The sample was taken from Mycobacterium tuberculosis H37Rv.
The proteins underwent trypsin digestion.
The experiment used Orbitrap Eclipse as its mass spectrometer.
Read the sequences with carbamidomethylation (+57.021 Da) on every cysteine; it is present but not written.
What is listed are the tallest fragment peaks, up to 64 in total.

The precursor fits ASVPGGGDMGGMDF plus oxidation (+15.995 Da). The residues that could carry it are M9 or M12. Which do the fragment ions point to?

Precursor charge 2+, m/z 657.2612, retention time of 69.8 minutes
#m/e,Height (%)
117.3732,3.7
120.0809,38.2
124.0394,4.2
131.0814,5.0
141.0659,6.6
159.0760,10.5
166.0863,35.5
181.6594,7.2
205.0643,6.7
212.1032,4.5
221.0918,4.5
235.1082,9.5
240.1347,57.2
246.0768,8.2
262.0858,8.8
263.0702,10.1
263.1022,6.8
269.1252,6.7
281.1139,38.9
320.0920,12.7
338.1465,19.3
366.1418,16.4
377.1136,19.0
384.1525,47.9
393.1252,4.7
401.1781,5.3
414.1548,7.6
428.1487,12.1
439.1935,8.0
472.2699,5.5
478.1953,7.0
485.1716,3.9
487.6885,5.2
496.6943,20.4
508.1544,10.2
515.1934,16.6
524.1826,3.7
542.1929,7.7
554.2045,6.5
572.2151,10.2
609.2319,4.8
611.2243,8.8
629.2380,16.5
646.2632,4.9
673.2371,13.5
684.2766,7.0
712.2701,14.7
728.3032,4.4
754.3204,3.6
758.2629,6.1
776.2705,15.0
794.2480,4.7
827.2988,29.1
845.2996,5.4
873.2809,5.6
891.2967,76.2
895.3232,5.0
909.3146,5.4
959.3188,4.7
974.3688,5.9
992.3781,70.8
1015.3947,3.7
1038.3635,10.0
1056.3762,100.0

Compatible with y3 at 428.1487, y4 at 485.1716 and y5 at 542.1929: M12. Not compatible: M9. site: M12 | peptide: ASVPGGGDMGGM(ox)DF.

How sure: confident, 99%
Identified fragments: 120.0809 (immonium F); 131.0814 (a2); 141.0659 (b2-H2O); 159.0760 (b2); 166.0863 (y1); 212.1032 (int PGG); 240.1347 (b3-H2O); 262.0858 (int GGM(ox)); 263.1022 (y2-H2O); 269.1252 (int PGGG); 281.1139 (y2); 320.0920 (int GM(ox)D); 377.1136 (int GGM(ox)D); 384.1525 (int PGGGD); 393.1252 (int MGGM(ox)); 428.1487 (y3); 478.1953 (y5-CH4SO); 485.1716 (y4); 515.1934 (int PGGGDM); 524.1826 (y5-H2O); 542.1929 (y5); 609.2319 (y6-CH4SO); 673.2371 (y6); 754.3204 (b9-H2O); 895.3232 (y10-CH4SO); 959.3188 (y10); 992.3781 (y11-CH4SO); 1015.3947 (b12-H2O); 1038.3635 (y11-H2O); 1056.3762 (y11)